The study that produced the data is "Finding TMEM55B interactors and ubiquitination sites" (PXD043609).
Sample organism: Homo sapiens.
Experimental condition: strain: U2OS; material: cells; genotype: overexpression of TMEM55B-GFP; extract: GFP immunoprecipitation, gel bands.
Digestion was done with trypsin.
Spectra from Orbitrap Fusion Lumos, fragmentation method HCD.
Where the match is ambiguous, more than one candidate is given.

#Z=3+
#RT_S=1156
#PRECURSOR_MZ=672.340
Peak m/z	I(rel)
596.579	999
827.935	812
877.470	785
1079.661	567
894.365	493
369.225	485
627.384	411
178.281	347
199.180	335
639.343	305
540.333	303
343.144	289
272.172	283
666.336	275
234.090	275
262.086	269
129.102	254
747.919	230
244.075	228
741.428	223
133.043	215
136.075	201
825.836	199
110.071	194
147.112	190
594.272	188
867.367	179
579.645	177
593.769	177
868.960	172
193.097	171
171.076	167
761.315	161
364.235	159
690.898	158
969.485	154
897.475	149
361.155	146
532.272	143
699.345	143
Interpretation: C(+57.02)TVC(+57.02)NEATPIKNPPTGKK, 90%
Modified residues: carbamidomethylation on C1 and carbamidomethylation on C4
Chemical formula: C84H143N25O28S2
Monoisotopic mass: 2013.9976 Da
Explained intensity: 50%
Backbone bonds with an ion: 8 of 17
From protein: Type 2 phosphatidylinositol 4,5-bisphosphate 4-phosphatase (PIP4P2, Q8N4L2)
Residues: 78-95
Peaks accounted for: y15(2+) 827.935, y16(2+) 877.470, y10 1079.661, y6 627.384, y10(2+) 540.333, b3-18 343.144, prec-18(3+) 666.336, a2 234.090, b2 262.086, y1-18 129.102, y14(2+) 747.919, b2-18 244.075, y7 741.428, a1 133.043, y1 147.112, y16-17(2+) 868.960, y13(2+) 690.898, b3 361.155